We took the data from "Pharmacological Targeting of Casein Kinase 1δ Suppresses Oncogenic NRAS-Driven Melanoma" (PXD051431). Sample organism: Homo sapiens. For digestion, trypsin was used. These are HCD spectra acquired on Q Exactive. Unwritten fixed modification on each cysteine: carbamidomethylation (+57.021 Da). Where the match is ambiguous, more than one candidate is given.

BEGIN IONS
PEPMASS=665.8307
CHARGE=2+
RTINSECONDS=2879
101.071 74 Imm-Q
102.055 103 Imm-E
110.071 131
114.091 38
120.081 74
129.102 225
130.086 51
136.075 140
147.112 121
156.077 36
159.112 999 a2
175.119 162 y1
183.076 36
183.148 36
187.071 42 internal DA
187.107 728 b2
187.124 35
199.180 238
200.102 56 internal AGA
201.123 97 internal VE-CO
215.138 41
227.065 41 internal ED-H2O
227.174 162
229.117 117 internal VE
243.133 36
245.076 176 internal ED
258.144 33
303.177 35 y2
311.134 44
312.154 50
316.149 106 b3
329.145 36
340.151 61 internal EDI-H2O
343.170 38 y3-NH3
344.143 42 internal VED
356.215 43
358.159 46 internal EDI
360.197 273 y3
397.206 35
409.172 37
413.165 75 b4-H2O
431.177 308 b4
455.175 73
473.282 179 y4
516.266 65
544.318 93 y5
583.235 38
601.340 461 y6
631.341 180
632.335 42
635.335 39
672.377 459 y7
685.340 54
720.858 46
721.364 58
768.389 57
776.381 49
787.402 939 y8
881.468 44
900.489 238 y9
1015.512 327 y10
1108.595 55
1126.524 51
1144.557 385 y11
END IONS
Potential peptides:
1) SVEDIDAGAIGQR (99%)
Mods: none
Molecular formula: C54H91N17O22
Error: -4.2 ppm
Matched intensity: 72%
Backbone bonds with an ion: 11 of 12
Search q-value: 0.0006
Protein's organism: Homo sapiens
Precursor neutral mass: 1329.647 Da
Specificity: one end was not made by the enzyme